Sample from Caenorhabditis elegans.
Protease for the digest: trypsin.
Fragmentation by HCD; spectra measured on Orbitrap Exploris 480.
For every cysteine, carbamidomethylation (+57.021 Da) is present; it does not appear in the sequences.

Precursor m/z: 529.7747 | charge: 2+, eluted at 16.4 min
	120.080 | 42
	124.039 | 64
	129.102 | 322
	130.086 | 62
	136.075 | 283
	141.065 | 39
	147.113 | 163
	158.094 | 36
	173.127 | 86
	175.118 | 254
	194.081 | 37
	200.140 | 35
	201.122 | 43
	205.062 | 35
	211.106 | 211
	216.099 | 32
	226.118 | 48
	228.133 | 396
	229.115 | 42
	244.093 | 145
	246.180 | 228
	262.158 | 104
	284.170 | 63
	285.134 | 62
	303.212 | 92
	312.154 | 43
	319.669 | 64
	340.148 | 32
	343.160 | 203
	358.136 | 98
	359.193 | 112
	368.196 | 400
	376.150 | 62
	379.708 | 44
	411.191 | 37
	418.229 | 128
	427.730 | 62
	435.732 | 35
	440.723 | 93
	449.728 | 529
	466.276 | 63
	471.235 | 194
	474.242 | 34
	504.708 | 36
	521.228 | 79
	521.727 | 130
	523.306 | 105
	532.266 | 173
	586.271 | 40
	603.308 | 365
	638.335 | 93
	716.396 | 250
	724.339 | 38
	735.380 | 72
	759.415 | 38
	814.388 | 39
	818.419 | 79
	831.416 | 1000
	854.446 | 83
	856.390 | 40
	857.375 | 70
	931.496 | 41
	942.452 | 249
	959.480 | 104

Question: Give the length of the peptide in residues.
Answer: A total of 10 residues.

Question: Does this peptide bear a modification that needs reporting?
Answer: No, nothing to report.

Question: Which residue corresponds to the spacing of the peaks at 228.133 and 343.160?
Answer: The separation is 115.027, consistent with aspartate (D) at residue mass 115.027.

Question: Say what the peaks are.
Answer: 129.102 -> y1-H2O | 130.086 -> y1-NH3 | 147.113 -> y1 | 200.140 -> a2 | 201.122 -> internal DI-CO | 211.106 -> b2-NH3 | 216.099 -> internal QD-CO | 228.133 -> b2 | 229.115 -> internal DI | 244.093 -> internal QD | 246.180 -> y2 | 343.160 -> b3 | 358.136 -> internal ANGD | 418.229 -> y4 | 471.235 -> y9-H2O²⁺ | 532.266 -> y5 | 603.308 -> y6 | 716.396 -> y7 | 814.388 -> y8-NH3 | 831.416 -> y8 | 942.452 -> y9-NH3 | 959.480 -> y9

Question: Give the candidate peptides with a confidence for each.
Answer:
1. VQDIANGDVK: 90%

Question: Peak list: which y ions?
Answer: y1, y2, y4, y5, y6, y7, y8 and y9.

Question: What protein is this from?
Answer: Paralyzed arrest at two-fold protein 6 (pat-6, O16785), residues 350 to 359.

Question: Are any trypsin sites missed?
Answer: The peptide contains none.

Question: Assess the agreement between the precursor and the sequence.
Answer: Calculation gives m/z 529.7775, hence an error of -5.2 ppm.